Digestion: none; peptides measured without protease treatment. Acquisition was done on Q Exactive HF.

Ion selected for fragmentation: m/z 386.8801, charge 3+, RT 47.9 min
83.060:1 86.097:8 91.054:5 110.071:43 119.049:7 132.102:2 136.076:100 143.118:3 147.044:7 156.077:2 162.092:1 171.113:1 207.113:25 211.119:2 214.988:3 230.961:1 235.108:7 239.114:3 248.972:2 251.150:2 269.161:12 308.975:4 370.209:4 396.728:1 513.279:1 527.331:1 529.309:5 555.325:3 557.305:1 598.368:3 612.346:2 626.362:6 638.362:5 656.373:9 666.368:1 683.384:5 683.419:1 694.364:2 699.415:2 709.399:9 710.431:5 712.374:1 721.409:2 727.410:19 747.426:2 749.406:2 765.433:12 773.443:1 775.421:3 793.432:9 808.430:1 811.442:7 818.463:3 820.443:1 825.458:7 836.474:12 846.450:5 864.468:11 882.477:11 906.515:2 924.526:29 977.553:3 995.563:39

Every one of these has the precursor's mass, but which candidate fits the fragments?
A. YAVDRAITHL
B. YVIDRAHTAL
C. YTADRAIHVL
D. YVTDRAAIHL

A fits best. The b and y ions that match come to 8 for A, 2 for B, 2 for C and 3 for D.

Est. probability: 0.99
Assignments:
m/z 136.076: imm Y
m/z 110.071: imm H
m/z 995.563: y9
m/z 924.526: y8
m/z 207.113: a2
m/z 269.161: y2
m/z 86.097: imm L/I
m/z 825.458: y7
m/z 235.108: b2
m/z 710.431: y6
m/z 370.209: y3
m/z 143.118: int AV-CO
m/z 239.114: int TH
m/z 977.553: y9-H2O
m/z 251.150: y2-H2O
m/z 132.102: y1
m/z 906.515: y8-H2O
m/z 211.119: int TH-CO
m/z 808.430: y7-NH3
m/z 171.113: int AV